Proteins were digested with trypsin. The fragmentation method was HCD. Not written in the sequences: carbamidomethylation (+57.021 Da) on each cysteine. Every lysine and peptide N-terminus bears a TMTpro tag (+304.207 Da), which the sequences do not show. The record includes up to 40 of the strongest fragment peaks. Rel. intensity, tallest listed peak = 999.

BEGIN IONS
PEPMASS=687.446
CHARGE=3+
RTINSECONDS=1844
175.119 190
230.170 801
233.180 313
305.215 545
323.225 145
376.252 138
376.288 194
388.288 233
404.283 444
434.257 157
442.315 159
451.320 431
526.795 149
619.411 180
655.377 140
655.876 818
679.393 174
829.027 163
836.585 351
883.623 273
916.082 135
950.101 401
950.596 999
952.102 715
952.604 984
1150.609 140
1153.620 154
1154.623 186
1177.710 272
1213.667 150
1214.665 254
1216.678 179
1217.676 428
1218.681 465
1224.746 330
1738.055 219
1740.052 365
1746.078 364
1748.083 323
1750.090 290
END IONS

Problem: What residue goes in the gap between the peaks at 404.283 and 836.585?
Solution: The distance between the peaks is 432.302, which fits the residue mass of lysine (K) with a TMTpro tag, 432.302.

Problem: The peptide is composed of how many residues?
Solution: The peptide has 7 residues.

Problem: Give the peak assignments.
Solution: 305.215 intact tag | 376.288 a1 | 404.283 b1 | 442.315 y2^2 | 451.320 y1 | 829.027 y6^2 | 836.585 b2 | 883.623 y2 | 1177.710 b5 | 1224.746 y5

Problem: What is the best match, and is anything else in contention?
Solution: VKPEDKK
Probability correct: 0.98

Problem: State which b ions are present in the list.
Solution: b1, b2 and b5.

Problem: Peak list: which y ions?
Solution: y1, y2, y5 and y6.

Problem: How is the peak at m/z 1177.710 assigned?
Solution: The ion b5 gives the peak at m/z 1177.710; it corresponds to the first 5 residues (VKPED), charge 1+.